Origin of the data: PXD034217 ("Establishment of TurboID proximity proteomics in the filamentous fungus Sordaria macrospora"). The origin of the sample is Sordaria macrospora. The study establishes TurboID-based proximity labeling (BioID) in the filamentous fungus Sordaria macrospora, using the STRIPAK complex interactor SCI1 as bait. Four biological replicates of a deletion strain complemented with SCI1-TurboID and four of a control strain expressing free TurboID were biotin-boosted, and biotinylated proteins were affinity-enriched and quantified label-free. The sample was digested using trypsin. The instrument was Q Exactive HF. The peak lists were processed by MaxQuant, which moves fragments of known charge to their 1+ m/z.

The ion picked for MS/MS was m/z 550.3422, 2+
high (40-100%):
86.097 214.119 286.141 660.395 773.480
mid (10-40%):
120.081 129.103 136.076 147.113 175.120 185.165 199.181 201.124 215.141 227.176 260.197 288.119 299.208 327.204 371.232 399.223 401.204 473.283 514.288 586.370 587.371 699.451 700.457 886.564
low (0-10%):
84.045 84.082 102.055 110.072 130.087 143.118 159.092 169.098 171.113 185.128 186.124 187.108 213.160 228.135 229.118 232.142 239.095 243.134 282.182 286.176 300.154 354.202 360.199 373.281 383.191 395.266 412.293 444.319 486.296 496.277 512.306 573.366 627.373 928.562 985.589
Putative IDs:
1. GGVLLSEALLK (confidence 99%)
Modifications: none
Chemical formula: C50H90N12O15
Calculated monoisotopic mass: 1098.6649 Da
Protein: Ran GTPase activating protein 1 (SMACR_02927, A0A8S8ZUX9)
Position in protein: 267-277
Organism: Sordaria macrospora
Precursor neutral mass: 1098.670 Da
Residues the ladder does not order: G1-V3
Peak identities: 86.10 [imm. L/I], 214.12 [b3], 660.40 [y6], 773.48 [y7], 886.56 [y8], 199.18 [internal LL-CO], 401.20 [internal LSEA], 327.20 [b4], 147.11 [y1], 260.20 [y2], 299.21 [a4], 129.10 [y1-H2O], 288.12 [internal SEA], 227.18 [internal LL], 201.12 [internal LS], 185.17 [internal VL-CO], 444.32 [y4], 130.09 [y1-NH3], 186.12 [a3], 373.28 [y3], 84.08 [imm. K-NH3], 84.05 [imm. E-H2O], 573.37 [y5], 102.06 [imm. E], 213.16 [internal VL], 185.13 [internal AL]